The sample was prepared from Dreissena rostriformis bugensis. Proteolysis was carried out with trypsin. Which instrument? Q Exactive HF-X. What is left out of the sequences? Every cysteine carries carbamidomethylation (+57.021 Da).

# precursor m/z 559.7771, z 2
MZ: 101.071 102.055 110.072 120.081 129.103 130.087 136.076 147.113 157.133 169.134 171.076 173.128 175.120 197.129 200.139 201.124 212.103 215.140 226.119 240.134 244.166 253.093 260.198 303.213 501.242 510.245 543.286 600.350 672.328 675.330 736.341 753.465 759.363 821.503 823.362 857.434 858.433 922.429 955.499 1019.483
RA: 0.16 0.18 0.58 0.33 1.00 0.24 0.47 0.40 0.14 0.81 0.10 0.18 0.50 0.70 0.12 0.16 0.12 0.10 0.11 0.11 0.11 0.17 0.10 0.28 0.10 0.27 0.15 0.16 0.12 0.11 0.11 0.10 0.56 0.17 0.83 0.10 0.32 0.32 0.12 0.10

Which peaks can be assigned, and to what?
175.120 (y1+); 823.362 (y7+); 922.429 (y8+); 1019.483 (y9+); 510.245 (y9++); 197.129 (b2+); 543.286 (y5-CH4SO+); 672.328 (y6-CH4SO+); 759.363 (y7-CH4SO+); 858.433 (y8-CH4SO+); 501.242 (y9-H2O++); 169.134 (a2+); 102.055 (immonium E)

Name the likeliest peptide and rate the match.
VPVSEDM(+15.99)LGR
P(correct): 0.99

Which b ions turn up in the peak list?
b2.

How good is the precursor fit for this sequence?
Compared with the calculated m/z (559.7792), the error amounts to -3.7 ppm.